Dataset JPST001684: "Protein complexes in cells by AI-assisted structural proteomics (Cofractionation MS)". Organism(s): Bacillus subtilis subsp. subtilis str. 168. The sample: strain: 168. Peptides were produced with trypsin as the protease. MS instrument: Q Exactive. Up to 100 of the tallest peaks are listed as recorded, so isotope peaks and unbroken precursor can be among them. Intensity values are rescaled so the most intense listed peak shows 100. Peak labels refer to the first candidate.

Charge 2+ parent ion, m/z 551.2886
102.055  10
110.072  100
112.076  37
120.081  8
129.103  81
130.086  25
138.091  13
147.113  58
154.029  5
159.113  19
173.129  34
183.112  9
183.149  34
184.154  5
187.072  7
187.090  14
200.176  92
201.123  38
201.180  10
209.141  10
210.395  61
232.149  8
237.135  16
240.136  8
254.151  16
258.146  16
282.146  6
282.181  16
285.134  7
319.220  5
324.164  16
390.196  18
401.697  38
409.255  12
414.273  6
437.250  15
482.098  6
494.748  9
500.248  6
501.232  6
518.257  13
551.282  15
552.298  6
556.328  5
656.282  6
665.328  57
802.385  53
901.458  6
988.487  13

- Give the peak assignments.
  102.055: imm. E; 110.072: imm. H; 120.081: imm. F; 129.103: y1-H2O; 130.086: y1-NH3; 147.113: y1; 173.129: a2; 183.112: b2-H2O; 201.123: b2; 209.141: internal-VH-CO; 237.135: internal-VH; 258.146: y2-H2O; 282.181: b3-H2O; 285.134: internal-HF; 324.164: y5-H2O^2; 390.196: y3; 401.697: y6^2; 409.255: a4; 437.250: b4; 494.748: y8^2; 500.248: y4-H2O; 501.232: y4-NH3; 518.257: y4; 665.328: y5; 802.385: y6; 901.458: y7; 988.487: y8

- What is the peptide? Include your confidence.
  ISVHFQNEK
Confidence in the match: 99%

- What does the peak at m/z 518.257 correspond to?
  That's y4 at m/z 518.257, in other words the last 4 residues (QNEK), charge 1+.

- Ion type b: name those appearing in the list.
  b2 and b4.

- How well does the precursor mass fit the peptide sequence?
  Against the calculated m/z of 551.2880, the error is +1.1 ppm.